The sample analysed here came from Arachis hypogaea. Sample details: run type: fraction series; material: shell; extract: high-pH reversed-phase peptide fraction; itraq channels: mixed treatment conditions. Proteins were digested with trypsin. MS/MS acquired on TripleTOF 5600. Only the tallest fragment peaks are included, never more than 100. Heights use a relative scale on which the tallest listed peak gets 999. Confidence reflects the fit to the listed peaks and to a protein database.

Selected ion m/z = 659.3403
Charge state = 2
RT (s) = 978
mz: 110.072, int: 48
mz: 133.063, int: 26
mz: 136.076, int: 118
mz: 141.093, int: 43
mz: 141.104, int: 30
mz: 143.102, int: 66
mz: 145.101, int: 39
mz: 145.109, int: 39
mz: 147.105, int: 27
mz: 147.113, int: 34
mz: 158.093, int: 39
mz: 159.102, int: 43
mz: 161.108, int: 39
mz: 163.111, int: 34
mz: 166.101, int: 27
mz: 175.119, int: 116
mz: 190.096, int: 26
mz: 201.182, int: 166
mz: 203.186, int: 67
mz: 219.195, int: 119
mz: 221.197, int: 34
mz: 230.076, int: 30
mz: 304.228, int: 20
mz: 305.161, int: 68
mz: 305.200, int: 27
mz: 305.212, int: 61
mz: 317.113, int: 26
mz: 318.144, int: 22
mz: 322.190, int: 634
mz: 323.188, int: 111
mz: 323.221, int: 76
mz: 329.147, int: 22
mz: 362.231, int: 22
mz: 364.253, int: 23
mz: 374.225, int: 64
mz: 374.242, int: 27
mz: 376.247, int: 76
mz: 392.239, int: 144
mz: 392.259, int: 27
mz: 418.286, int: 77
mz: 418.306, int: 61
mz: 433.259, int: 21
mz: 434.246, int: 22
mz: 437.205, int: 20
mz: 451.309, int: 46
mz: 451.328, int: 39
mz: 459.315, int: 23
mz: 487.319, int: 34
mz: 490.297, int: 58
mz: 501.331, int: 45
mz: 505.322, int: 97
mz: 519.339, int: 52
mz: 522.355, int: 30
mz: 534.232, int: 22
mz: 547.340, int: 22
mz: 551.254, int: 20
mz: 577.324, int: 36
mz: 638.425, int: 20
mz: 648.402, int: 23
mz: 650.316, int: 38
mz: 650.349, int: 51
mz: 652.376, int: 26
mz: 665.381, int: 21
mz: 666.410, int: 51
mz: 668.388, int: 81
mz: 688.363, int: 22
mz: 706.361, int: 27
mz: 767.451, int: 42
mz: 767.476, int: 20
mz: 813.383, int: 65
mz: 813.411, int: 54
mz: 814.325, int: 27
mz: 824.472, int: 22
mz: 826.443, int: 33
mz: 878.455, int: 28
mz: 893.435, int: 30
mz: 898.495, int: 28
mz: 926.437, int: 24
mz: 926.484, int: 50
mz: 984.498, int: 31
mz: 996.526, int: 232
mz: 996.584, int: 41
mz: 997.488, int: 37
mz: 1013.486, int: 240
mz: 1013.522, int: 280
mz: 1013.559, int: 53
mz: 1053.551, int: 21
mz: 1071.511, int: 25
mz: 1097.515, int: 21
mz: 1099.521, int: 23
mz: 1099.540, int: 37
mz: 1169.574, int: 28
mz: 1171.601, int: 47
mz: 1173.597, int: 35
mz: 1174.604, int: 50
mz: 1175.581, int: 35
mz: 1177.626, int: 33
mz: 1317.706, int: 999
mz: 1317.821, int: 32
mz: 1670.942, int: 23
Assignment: (itraq8)-SIYVGGDFR [90%]
Chemical formula: C53[13C]7H92N15[15N]O17; Calculated mass: 1316.7032 Da; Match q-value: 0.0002; Neutral mass: 1316.666 Da
Ion assignments: immonium Y at 136.08 | y1-NH3 at 158.09 | y1 at 175.12 | internal GGD at 230.08 | y2-NH3 at 305.16 | intact tag at 305.21 | y2 at 322.19 | a1 at 364.25 | b1 at 392.24 | y3 at 437.21 | b2-H2O at 487.32 | b2 at 505.32 | y5-NH3 at 534.23 | y5 at 551.25 | y6 at 650.32 | p-H2O++ at 650.35 | b3 at 668.39 | b4 at 767.45 | y7 at 813.38 | b5 at 824.47 | y8 at 926.48 | b7 at 996.53 | p at 1317.71